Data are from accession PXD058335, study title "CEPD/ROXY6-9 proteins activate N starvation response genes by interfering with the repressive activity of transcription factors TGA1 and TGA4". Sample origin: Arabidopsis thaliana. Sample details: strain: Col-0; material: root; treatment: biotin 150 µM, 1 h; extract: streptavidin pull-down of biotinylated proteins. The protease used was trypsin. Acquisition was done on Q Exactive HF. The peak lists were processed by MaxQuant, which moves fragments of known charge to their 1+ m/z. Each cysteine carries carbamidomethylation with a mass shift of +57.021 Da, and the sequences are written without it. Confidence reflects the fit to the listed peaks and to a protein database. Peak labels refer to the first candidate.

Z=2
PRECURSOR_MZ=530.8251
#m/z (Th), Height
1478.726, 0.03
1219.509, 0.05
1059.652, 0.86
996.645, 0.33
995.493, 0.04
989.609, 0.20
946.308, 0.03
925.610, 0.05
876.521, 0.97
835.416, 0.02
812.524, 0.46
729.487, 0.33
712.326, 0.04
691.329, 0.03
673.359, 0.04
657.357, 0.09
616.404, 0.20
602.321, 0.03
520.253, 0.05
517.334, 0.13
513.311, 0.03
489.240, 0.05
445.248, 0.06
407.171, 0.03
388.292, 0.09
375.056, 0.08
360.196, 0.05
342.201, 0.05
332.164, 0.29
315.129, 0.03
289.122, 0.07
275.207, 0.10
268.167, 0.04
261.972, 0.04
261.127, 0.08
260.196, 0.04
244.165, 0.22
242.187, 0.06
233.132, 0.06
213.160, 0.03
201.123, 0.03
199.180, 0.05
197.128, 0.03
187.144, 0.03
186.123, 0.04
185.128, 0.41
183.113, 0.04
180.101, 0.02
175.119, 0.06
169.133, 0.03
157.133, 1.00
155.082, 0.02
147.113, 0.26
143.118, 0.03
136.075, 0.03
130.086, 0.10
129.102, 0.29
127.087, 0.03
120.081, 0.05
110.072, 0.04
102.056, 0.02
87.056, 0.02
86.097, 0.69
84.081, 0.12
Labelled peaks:
- K-NH3 immonium, 84.081
- L/I immonium, 86.097
- E immonium, 102.056
- y1-H2O, 129.102
- y1-NH3, 130.086
- y1, 147.113
- a2, 157.133
- b2, 185.128
- LV internal, 213.160
- IM(+15.99)-CO internal, 233.132
- LK internal, 242.187
- IM(+15.99) internal, 261.127
- b3-CH4SO, 268.167
- y2, 275.207
- b3, 332.164
- LVE internal, 342.201
- M(+15.99)LV internal, 360.196
- y3, 388.292
- b4, 445.248
- M(+15.99)LVE internal, 489.240
- y4, 517.334
- y5, 616.404
- b6, 673.359
- y6, 729.487
- y7-CH4SO, 812.524
- y7, 876.521
- y8-CH4SO, 925.610
- y8, 989.609
Candidates:
#1 AIM(+15.99)LVELKK, 0.99
Elemental formula: C48H89N11O13S
Theoretical neutral mass: 1059.6362 Da
Precursor error: -0.5 ppm
Matched intensity: 70%
Bond coverage: 8 of 8
Observed mass: 1059.636 Da